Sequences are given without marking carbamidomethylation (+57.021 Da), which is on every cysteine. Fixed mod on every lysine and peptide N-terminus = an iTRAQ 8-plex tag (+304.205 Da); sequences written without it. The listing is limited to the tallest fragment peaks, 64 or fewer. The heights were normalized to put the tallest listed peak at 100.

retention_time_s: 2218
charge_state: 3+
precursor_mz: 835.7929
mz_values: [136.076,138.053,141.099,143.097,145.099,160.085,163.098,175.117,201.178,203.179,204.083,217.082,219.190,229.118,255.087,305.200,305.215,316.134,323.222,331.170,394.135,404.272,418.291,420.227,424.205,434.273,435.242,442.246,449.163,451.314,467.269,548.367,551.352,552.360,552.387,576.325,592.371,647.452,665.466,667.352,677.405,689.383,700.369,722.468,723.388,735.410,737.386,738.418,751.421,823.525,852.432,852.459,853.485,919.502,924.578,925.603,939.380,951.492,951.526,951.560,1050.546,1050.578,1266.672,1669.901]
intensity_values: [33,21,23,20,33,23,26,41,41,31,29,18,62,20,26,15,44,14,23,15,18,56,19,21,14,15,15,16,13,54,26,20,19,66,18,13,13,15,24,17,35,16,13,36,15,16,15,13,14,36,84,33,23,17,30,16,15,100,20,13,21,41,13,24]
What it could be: {"VFADDVVESSEVTTGITK": "99%"}
Mods: only the fixed ones; Formula: C96[13C]14H181N25[15N]2O38; Explained intensity: 27%; Stretches of unproven order: V1-F2, A3-D5, E8-S9, S10-V12, G15-I16
Ions assigned:
| m/z | ion |
|---|---|
| 451.314 | y1 |
| 552.360 | y2 |
| 722.468 | y4 |
| 823.525 | y5 |
| 924.578 | y6 |
| 551.352 | b2 |
| 852.432 | b5 |
| 951.526 | b6 |
| 1050.578 | b7 |
| 1266.672 | b9 |
| 647.452 | y3-H2O |
| 305.215 | intact tag |

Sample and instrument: The origin of the sample is Arachis hypogaea. Proteins were digested with trypsin. Data acquired on TripleTOF 5600.